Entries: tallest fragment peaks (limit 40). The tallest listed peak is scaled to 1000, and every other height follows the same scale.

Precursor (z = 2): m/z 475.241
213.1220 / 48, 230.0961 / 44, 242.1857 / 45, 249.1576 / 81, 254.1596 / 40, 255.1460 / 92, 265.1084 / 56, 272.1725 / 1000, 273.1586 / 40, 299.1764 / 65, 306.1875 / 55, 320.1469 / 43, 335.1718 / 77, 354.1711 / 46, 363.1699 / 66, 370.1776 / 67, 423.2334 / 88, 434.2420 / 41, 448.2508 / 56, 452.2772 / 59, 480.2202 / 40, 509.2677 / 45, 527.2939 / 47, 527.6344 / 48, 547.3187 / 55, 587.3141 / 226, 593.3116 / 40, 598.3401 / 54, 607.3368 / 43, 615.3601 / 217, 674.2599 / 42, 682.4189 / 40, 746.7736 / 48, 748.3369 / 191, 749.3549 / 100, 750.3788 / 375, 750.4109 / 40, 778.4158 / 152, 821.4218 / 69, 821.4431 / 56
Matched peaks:
- y2 +PR, 272.1725
- y5 +LSD, 587.3141
- y6 +Y, 750.3788
- y7 +A, 821.4218
- b3 +(cam)-AAY, 363.1699
- y2-H2O, 254.1596
- y2-NH3, 255.1460
- y3-NH3, 370.1776
- a3, 335.1718
Suggested sequence: (cam)-AAYLSDPR
Confidence: strong
Modified residues: carbamidomethylation on the N-terminus
Molecular formula: C41H64N12O14
Calculated mass: 948.4665 Da
Explained intensity: 50%
Bonds covered: 4 of 7
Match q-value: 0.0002
From protein: DNA-dependent protein kinase catalytic subunit (PRKDC, P78527)
Residues: 3826-3833
Organism: Homo sapiens
Observed mass: 948.467 Da

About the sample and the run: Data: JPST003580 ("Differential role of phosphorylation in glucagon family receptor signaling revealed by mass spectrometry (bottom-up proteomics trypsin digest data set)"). Species of origin: Homo sapiens. Cleavage enzyme: trypsin.